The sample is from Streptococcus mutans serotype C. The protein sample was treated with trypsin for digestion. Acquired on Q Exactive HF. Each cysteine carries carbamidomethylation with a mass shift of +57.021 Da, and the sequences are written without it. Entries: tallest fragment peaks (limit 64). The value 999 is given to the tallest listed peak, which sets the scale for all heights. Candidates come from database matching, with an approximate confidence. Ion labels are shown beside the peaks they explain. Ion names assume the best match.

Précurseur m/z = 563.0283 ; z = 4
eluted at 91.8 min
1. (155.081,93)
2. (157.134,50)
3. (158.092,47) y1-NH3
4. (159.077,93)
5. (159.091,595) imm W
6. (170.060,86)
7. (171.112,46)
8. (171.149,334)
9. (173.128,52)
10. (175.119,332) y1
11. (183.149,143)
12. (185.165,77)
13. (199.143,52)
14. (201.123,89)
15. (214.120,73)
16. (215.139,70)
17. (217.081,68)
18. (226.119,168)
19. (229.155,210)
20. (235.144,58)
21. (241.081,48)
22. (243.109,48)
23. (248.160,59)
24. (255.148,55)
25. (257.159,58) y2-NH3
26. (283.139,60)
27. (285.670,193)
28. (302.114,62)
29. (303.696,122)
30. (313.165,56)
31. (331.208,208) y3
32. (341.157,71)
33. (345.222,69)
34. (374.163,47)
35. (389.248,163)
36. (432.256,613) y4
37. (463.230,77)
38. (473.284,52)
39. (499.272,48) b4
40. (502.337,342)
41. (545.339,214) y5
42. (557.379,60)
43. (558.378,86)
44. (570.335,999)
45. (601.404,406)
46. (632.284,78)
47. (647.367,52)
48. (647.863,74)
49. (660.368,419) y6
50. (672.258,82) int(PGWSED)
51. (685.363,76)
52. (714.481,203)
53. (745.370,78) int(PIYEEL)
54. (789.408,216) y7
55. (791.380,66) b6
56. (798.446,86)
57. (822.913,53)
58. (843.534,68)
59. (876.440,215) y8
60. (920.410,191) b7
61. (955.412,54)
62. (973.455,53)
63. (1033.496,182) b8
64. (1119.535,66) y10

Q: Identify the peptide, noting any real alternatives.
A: CKPIYEELPGWSEDITGVR
Certainty: confident

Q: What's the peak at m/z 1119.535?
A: The identity of the m/z 1119.535 peak is y10: the last 10 residues (GWSEDITGVR), charge 1+.

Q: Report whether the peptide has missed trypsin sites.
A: None were missed.

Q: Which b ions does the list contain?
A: b4, b6, b7 and b8.

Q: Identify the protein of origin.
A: Adenylosuccinate synthetase (purA, Q8DW14), residues 366 to 384.